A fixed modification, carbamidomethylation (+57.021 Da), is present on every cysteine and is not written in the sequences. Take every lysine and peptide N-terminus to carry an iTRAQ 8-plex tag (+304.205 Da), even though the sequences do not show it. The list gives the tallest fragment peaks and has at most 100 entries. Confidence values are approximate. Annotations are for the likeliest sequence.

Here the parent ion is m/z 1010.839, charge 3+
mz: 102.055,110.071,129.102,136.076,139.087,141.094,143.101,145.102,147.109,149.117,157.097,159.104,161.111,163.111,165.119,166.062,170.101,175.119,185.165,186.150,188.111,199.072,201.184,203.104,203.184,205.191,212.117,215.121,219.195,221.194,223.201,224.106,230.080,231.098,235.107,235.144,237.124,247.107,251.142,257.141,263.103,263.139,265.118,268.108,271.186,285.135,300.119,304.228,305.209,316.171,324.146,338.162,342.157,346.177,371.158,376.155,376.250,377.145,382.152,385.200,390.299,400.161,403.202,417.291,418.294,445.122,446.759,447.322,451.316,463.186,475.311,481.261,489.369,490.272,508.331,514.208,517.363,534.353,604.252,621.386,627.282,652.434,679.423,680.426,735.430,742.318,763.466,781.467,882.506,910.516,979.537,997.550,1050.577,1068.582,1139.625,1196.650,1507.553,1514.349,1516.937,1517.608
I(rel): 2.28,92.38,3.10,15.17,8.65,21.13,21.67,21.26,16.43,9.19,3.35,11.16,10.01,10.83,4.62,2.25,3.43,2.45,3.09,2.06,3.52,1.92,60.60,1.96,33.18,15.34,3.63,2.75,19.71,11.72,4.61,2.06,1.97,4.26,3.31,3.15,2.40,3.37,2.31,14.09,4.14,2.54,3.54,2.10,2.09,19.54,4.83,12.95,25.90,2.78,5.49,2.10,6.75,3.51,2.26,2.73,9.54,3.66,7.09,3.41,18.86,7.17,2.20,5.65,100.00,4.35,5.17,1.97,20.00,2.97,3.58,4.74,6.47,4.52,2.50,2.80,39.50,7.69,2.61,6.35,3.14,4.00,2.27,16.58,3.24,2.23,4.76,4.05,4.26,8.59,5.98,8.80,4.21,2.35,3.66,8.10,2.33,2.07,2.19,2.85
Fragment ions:
- y_1, 451.316
- b_1, 418.294
- b_2, 517.363
- b_3, 680.426
- b_4, 781.467
- b_5, 910.516
- b_6, 997.550
- b_7, 1068.582
- b_8, 1139.625
- b_9, 1196.650
- y_2-CH4SO, 534.353
- y_3-CH4SO, 621.386
- y_4-CH4SO, 735.430
- y_5-CH4SO, 882.506
- b_4-H2O, 763.466
- b_6-H2O, 979.537
- b_7-H2O, 1050.577
- a_1, 390.299
- a_2, 489.369
- a_3, 652.434
- GFH internal, 342.157
- FDN internal, 377.145
- HFD internal, 400.161
- HFDN internal, 514.208
- imm. E, 102.055
- imm. H, 110.071
- imm. Y, 136.076
- whole tag, 305.209
First choice: IVYTESAAGFHFDNLDFNSM[Oxidation]K
Reliability: very high
Modified residues: oxidation on M20
Calculated mass: 3029.5054 Da
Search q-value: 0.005

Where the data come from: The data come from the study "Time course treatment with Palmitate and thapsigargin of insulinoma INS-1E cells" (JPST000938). This sample is of Rattus rattus origin. Recorded for this sample: material: INS-1E insulinoma cells; strain: INS-1E. The protein sample was treated with trypsin for digestion. MS instrument: LTQ Orbitrap Velos | fragmentation: HCD.